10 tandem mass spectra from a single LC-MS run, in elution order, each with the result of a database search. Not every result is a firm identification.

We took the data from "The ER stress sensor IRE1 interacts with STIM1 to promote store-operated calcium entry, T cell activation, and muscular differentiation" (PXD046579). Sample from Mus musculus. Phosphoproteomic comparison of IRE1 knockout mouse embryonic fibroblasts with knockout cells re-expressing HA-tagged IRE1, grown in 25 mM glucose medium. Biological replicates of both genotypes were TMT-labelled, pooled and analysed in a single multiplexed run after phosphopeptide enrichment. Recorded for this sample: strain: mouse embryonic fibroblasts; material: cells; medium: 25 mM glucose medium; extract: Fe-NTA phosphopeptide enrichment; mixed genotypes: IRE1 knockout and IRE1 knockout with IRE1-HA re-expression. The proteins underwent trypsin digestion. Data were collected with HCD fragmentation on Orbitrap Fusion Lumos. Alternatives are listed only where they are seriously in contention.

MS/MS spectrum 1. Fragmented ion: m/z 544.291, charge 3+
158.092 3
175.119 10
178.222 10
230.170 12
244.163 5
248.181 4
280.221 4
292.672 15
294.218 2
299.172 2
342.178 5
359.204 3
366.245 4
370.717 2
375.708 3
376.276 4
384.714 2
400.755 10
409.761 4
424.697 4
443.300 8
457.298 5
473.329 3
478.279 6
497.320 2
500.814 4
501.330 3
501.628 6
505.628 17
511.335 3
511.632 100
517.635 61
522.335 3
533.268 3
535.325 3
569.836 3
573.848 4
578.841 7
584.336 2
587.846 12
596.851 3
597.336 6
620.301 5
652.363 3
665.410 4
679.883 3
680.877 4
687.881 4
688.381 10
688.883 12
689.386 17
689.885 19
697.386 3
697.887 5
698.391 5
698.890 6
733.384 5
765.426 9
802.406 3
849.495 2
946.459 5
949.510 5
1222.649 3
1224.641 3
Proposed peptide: (tmt)-K(tmt)SGS(ph)ISSSPSR
Certainty: 98%
Next best: none close
Cleavages seen: 7 of 10
Assignments:
511.632: precursor-H3PO4^3
230.170: whole tag
587.846: b8-H3PO4^2
175.119: y1
400.755: b4-H3PO4^2
620.301: y6
342.178: y3-NH3
946.459: y10-H3PO4
733.384: y7
457.298: b5-H3PO4^2
500.814: b6-H3PO4^2
366.245: b3^2
679.883: b10-H3PO4^2
158.092: y1-NH3
533.268: y5
802.406: y8-H3PO4
359.204: y3
294.218: b1^2

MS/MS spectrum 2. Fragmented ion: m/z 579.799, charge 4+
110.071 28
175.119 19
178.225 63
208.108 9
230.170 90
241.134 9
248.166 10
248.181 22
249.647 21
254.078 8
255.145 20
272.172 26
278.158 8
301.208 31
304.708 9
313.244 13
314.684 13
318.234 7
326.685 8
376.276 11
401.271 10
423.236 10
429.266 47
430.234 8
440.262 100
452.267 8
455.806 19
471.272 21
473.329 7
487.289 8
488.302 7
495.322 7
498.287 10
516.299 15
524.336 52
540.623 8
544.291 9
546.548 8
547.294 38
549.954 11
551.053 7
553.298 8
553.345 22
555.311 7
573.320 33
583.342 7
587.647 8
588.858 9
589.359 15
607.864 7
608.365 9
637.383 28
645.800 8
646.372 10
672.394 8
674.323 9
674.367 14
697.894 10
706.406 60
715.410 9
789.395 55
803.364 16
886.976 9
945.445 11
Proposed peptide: (tmt)-AQSGTDSS(ph)PEHK(tmt)IPAPR
Certainty: 85%
Next best: (tmt)-AQSGTDS(ph)SPEHK(tmt)IPAPR, probability 15%
Positional isomers that this scan does not fully resolve.
Cleavages seen: 14 of 16
Assignments under the best match:
440.262: y4
230.170: whole tag
789.395: b6
524.336: y7^2
429.266: b2
573.320: b4
301.208: b1
110.071: imm(H)
637.383: y9^2
272.172: y2
553.345: y5
255.145: y2-NH3
175.119: y1
455.806: y6^2
516.299: b3
674.367: b5
945.445: b8-H3PO4
401.271: a2
498.287: b3-H2O
646.372: a5
423.236: y4-NH3
715.410: y11-H3PO4^2
588.858: y8^2
555.311: precursor-H3PO4^4
488.302: a3
495.322: int. HK(tmt)

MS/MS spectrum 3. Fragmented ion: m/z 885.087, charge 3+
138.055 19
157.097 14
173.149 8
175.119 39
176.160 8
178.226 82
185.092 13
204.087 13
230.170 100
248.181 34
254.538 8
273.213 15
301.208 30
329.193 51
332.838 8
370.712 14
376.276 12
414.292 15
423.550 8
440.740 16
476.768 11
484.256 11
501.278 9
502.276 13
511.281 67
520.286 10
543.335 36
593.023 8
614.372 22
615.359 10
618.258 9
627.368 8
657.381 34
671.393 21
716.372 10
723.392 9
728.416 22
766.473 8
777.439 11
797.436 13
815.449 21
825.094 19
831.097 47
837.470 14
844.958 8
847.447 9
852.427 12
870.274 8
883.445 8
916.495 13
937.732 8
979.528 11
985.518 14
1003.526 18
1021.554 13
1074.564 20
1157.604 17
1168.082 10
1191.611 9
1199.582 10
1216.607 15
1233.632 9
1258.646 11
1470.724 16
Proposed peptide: (tmt)-ALEAGGSTSAM(ox)TPDSPPT(ph)PTQRR
Certainty: 80%
Next best: (tmt)-ALEAGGSTSAM(ox)TPDS(ph)PPTPTQRR, probability 15%
Positional isomers that this scan does not fully resolve.
Assignments under the best match:
230.170: whole tag
511.281: y9-H3PO4^2
329.193: y5^2
175.119: y1
543.335: b3
657.381: y5
301.208: b1
728.416: b6
614.372: b4
671.393: b5
815.449: b7
1074.564: b10
1003.526: b9
1157.604: b11-CH4SO
1470.724: b14-CH4SO
414.292: b2
273.213: a1
837.470: y7-H3PO4
985.518: b9-H2O
157.097: int. SP-CO
370.712: y6-H3PO4^2
797.436: b7-H2O
1021.554: y9-H3PO4
916.495: b8
185.092: int. SP
852.427: precursor-H3PO4^3
1258.646: b12-CH4SO
1233.632: y11-H3PO4

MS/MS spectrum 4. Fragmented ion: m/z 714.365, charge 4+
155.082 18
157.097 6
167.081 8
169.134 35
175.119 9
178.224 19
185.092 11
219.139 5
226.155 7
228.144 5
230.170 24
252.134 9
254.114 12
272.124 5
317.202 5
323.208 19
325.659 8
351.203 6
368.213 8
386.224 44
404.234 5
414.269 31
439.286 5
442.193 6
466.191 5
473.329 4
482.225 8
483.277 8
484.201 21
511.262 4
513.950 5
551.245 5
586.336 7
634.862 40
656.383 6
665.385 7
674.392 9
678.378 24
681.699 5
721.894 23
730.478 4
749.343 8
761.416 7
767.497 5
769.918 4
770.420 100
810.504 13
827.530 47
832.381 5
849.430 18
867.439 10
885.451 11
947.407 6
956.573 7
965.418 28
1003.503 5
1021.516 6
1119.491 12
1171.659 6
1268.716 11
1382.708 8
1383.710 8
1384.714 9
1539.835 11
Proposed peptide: (tmt)-SS(ph)PPATDPGPVPSSPSQEPPTK(tmt)R
Certainty: 95%
Next best: none close
Cleavages seen: 14 of 22
Assignments:
770.420: y12^2
827.530: y5
386.224: b2-H3PO4
634.862: y9^2
414.269: y5^2
965.418: b7
678.378: y10^2
230.170: whole tag
721.894: y11^2
484.201: b2
155.082: int. PG
810.504: y5-NH3
1119.491: b9
254.114: int. PSS-H2O
1268.716: y9
1539.835: y12
185.092: int. PS
867.439: b7-H3PO4
175.119: y1
252.134: int. PGP
482.225: int. PPATD
483.277: b3-H3PO4
167.081: int. PS-H2O
749.343: b5
761.416: y12-H2O^2
586.336: y8^2
956.573: y6
442.193: int. PSQE
157.097: int. PS-CO
351.203: int. PGPV
947.407: b7-H2O
1021.516: b9-H3PO4
1171.659: y8
513.950: y12^3
317.202: b1
832.381: b6-H2O
466.191: b2-H2O
272.124: int. PSS
730.478: y4

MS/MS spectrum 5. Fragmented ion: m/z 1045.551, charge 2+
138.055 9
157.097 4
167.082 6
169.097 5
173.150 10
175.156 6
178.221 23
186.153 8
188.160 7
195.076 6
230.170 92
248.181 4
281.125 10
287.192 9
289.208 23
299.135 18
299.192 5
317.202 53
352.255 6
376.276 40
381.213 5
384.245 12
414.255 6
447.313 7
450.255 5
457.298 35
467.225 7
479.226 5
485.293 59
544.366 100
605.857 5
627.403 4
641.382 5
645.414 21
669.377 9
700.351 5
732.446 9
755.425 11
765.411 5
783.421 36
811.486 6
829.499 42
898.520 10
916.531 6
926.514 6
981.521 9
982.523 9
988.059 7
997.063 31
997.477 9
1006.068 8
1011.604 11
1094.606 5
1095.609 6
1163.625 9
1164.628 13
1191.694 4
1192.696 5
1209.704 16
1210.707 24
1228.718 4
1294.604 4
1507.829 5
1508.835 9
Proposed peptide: (tmt)-SPAPSNPTLS(ph)PSTPAK(tmt)
Certainty: 99%
Next best: none close
Cleavages seen: 13 of 15
Assignments:
544.366: y3
230.170: whole tag
485.293: b3
317.202: b1
829.499: y6
376.276: y1
783.421: b6
457.298: a3
289.208: a1
645.414: y4
299.135: int. PSN
1209.704: y10-H3PO4
1011.604: y8-H3PO4
755.425: a6
898.520: y7-H3PO4
281.125: int. PSN-H2O
1163.625: b10-H3PO4
982.523: b8 M+1
669.377: b5
732.446: y5
981.521: b8
447.313: y2
467.225: int. PAPSN
414.255: b2
1095.609: b9 M+1
811.486: y6-H2O
765.411: b6-H2O
641.382: a5
1507.829: y13-H3PO4
1094.606: b9
169.097: int. PA
627.403: y4-H2O

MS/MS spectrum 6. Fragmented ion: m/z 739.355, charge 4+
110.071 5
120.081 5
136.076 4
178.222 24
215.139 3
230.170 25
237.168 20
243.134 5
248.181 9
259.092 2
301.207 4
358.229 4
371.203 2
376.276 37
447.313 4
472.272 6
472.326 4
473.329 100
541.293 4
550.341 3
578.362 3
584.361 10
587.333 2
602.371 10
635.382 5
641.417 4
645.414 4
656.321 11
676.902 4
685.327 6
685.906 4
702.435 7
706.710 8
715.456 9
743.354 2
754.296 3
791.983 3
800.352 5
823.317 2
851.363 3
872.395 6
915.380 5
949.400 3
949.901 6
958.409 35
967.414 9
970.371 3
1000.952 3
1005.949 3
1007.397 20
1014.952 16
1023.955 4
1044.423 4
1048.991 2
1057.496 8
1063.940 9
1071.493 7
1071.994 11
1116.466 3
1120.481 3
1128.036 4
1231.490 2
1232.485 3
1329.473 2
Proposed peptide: (tmt)-AGNS(ph)DSEEDDANERVDLILEPK(tmt)
Certainty: 98%
Next best: none close
Cleavages seen: 13 of 21
Assignments:
473.329: y2
376.276: y1
958.409: b16-H3PO4^2
230.170: whole tag
1007.397: b16^2
237.168: y2^2
1014.952: b17-H3PO4^2
656.321: b5-H3PO4
1071.994: b18-H3PO4^2 M+1
584.361: y3-H2O
602.371: y3
1063.940: b17^2
715.456: y4
1071.493: b18-H3PO4^2
872.395: b7-H3PO4
472.272: b3
243.134: int. LE
541.293: b4-H3PO4
301.207: b1
358.229: b2
1128.036: b19-H3PO4^2
578.362: y8^2
1116.466: b9-H3PO4
851.363: b14-H3PO4^2
754.296: b5
970.371: b7
1232.485: b10-H3PO4 M+1
215.139: int. LE-CO
1120.481: b18^2
1231.490: b10-H3PO4
1329.473: b10
259.092: int. EE
743.354: b6-H3PO4
371.203: int. RVD
823.317: b6-H2O

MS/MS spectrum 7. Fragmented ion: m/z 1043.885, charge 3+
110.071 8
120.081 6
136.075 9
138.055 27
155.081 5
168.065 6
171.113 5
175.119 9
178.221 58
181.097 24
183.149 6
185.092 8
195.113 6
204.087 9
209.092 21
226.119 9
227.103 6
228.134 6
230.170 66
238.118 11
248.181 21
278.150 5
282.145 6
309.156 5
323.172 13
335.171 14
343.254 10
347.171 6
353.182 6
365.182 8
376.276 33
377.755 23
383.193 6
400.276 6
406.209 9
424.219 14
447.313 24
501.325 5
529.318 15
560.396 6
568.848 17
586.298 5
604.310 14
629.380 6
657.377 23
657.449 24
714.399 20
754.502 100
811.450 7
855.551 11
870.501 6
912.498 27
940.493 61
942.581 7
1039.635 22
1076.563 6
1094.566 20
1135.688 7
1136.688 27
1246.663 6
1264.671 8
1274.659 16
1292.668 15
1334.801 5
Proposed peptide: (tmt)-LGEQGPEPGPTPPQT(ph)PTPPSTPPLAK(tmt)
Certainty: 80%
Next best: (tmt)-LGEQGPEPGPTPPQTPT(ph)PPSTPPLAK(tmt), probability 15%
Positional isomers that this scan does not fully resolve.
Assignments under the best match:
754.502: y5
230.170: whole tag
940.493: b7
376.276: y1
912.498: a7
1136.688: y9
657.449: y4
447.313: y2
657.377: b4
377.755: y5^2
1039.635: y8
209.092: int. PE-H2O
1094.566: b9
714.399: b5
568.848: y9^2
1274.659: b11-H2O
1292.668: b11
529.318: b3
424.219: int. TPPQ
323.172: int. PPQ
855.551: y6
343.254: b1
226.119: int. PQ
1264.671: a11
185.092: int. PS
811.450: b6
942.581: y7
227.103: int. PE
400.276: b2
629.380: a4
383.193: int. TPPS
195.113: int. PP
870.501: y15-H3PO4^2
282.145: int. PPS
353.182: int. PGPT
1076.563: b9-H2O
560.396: y3
501.325: a3
155.081: int. GP

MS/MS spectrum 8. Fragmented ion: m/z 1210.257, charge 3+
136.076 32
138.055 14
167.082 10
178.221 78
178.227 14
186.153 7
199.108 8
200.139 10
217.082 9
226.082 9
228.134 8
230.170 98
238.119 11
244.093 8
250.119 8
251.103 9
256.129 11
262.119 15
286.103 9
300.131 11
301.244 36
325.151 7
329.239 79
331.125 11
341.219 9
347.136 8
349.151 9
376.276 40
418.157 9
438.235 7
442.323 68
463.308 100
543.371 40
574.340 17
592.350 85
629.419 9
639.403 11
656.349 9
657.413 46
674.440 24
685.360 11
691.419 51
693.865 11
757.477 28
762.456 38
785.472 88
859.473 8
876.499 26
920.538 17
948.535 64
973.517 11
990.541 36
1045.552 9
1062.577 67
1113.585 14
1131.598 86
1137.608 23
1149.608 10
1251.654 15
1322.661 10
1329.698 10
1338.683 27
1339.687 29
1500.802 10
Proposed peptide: (tmt)-VITNQYNS(ph)PTGLYSSENISNFNNAVESK(tmt)
Certainty: 70%
Next best: (tmt)-VITNQYNSPT(ph)GLYSSENISNFNNAVESK(tmt), probability 15%; (tmt)-VITNQYNSPTGLYS(ph)SENISNFNNAVESK(tmt), probability 5%; (tmt)-VITNQYNSPTGLYSS(ph)ENISNFNNAVESK(tmt), probability 5%
Positional isomers that this scan does not fully resolve.
Assignments under the best match:
463.308: y2
230.170: whole tag
785.472: b5
1131.598: b8-H3PO4
592.350: y3
329.239: b1
442.323: b2
1062.577: b7
948.535: b6
691.419: y4
657.413: b4
376.276: y1
543.371: b3
762.456: y5
990.541: y7
301.244: a1
136.076: imm(Y)
1339.687: y10 M+1
757.477: a5
1338.683: y10
876.499: y6
1137.608: y8
920.538: a6
574.340: y3-H2O
1251.654: y9
262.119: int. NF
238.119: int. PTG-H2O
331.125: int. SEN
639.403: b4-H2O
973.517: y7-NH3
256.129: int. PTG
300.131: int. NNA
200.139: int. NI-CO
1329.698: b10-H3PO4
226.082: int. EN-H2O
418.157: int. SSEN
629.419: a4
349.151: int. SNF
1045.552: b7-NH3
217.082: int. SE
251.103: int. YS
199.108: int. PT
244.093: int. EN
859.473: y6-NH3
228.134: int. NI

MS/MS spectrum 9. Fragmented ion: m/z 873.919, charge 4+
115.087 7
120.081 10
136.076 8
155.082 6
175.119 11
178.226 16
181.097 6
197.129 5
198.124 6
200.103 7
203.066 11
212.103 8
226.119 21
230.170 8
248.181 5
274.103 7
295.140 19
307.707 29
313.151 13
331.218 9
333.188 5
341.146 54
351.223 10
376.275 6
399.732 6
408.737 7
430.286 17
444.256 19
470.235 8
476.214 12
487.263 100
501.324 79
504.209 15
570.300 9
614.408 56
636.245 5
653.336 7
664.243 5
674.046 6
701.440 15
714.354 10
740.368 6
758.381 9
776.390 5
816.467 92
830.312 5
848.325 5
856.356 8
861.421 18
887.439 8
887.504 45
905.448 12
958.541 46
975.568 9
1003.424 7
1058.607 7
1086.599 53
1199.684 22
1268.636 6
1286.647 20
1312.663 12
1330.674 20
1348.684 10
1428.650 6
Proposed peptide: (tmt)-TVAISDAAQLPQDYC(cam)TTPGGTLFSTT(ph)PGGTR
Certainty: 90%
Next best: (tmt)-TVAISDAAQLPQDYC(cam)TTPGGTLFS(ph)TTPGGTR, probability 5%
Positional isomers that this scan does not fully resolve.
Cleavages seen: 16 of 30
Assignments under the best match:
487.263: y5
816.467: b6
501.324: b3
614.408: b4
341.146: int. PQD
1086.599: b9
958.541: b8
887.504: b7
1199.684: b10
226.119: int. PQ
1330.674: y14-H3PO4
430.286: b2
701.440: b5
504.209: int. PQDY
313.151: int. TPGG
905.448: y9-H3PO4
203.066: int. SD
175.119: y1
120.081: imm(F)
570.300: y6-H3PO4
758.381: y8-H3PO4
331.218: b1
856.356: y8
136.076: imm(Y)
470.235: y5-NH3
230.170: whole tag
212.103: int. PGG
1058.607: a9
1003.424: y9
200.103: int. AQ
274.103: int. SDA
1428.650: y14
198.124: int. PQ-CO
155.082: int. PG
664.243: int. PQDYC(cam)
333.188: y3

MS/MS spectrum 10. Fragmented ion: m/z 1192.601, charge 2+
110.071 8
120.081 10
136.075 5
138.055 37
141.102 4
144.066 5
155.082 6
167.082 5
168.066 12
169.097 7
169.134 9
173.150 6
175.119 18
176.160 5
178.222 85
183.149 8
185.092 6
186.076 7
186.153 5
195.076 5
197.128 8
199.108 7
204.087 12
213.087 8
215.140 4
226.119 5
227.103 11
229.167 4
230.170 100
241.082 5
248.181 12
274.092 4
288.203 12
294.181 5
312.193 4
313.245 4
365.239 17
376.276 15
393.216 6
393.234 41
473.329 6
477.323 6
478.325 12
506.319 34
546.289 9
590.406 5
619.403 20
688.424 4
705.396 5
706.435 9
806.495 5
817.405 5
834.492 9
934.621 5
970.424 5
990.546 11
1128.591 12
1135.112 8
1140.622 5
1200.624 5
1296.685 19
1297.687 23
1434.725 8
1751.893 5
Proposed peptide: (tmt)-YLLSQSS(ph)PAPLTAAEEELR
Certainty: 75%
Next best: (tmt)-YLLSQS(ph)SPAPLTAAEEELR, probability 20%
Positional isomers that this scan does not fully resolve.
Assignments under the best match:
230.170: whole tag
393.234: b1
506.319: b2
1297.687: y12 M+1
619.403: b3
1296.685: y12
175.119: y1
365.239: a1
1128.591: y10
288.203: y2
478.325: a2
990.546: b7-H3PO4
706.435: b4
546.289: y4
834.492: b5
294.181: int. PLT-H2O
136.075: imm(Y)
806.495: a5
817.405: y7
688.424: b4-H2O
312.193: int. PLT